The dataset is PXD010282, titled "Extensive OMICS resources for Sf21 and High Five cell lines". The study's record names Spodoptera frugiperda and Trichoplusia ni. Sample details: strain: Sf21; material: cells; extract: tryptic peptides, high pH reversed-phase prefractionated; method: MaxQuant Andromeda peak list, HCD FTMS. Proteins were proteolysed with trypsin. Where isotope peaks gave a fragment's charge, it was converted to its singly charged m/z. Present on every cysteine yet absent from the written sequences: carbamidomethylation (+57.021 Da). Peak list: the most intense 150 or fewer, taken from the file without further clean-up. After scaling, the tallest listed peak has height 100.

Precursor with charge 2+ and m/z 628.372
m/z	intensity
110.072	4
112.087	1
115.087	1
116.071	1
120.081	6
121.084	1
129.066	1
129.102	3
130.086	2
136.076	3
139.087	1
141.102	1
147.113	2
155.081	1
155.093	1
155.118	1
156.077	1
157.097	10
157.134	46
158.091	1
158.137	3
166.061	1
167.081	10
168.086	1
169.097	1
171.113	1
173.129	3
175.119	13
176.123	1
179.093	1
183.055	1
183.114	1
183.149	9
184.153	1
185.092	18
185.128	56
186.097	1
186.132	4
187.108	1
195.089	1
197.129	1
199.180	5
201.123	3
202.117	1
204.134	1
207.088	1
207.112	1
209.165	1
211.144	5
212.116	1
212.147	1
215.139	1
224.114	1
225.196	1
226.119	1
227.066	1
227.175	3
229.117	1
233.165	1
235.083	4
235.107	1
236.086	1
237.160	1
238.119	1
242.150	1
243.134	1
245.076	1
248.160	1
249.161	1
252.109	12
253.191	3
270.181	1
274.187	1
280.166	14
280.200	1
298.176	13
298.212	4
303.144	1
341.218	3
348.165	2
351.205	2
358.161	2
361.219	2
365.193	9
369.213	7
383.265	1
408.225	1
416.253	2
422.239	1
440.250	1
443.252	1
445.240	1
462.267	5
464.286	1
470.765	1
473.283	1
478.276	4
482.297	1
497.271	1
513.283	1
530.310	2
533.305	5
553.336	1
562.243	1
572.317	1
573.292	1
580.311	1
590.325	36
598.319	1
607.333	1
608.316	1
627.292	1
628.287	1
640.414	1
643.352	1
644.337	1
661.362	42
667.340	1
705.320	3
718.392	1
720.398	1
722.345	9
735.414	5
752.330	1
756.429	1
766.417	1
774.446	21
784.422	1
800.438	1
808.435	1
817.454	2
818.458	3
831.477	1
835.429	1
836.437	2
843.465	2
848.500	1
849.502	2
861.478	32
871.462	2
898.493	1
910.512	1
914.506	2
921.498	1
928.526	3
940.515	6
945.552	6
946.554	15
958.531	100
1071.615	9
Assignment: AILPSLAGATSVR
Estimated confidence: near certain, 99%
Could also be: none
Modified residues: none
Elemental formula: C55H98N16O17
Intensity explained: 75%
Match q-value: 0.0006
Residues whose order the peaks leave open: A1-I2
Fragment matches:
imm. R-NH3: 112.087
int. AG: 129.066
int. PS-CO: 157.097
a2: 157.134
y1-NH3: 158.091
a2 isotope: 158.137
int. PS-H2O: 167.081
int. PS-H2O isotope: 168.086
int. SV-H2O: 169.097
int. SL-CO: 173.129
y1: 175.119
y1 isotope: 176.123
int. SL-H2O: 183.114
int. LP-CO: 183.149
int. LP-CO isotope: 184.153
int. PS: 185.092
b2: 185.128
int. PS isotope: 186.097
b2 isotope: 186.132
int. SV: 187.108
int. IL-CO: 199.180
int. SL: 201.123
int. LP: 211.144
int. LP isotope: 212.147
int. IL: 227.175
int. LAG: 242.150
y2: 274.187
int. LPS-H2O: 280.166
b3-H2O: 280.200
int. LPS: 298.176
b3: 298.212
y3: 361.219
int. PSLA: 369.213
y9-H2O++: 422.239
y4-NH3: 445.240
y4: 462.267
b5-H2O: 464.286
y10-H2O++: 470.765
b5: 482.297
int. PSLAGA: 497.271
y5: 533.305
y6-H2O: 572.317
y6: 590.325
y7-H2O: 643.352
y7-NH3: 644.337
y7: 661.362
y8-H2O: 756.429
y8: 774.446
y9-H2O: 843.465
y9: 861.478
y10-H2O: 940.515
y10: 958.531
y11: 1071.615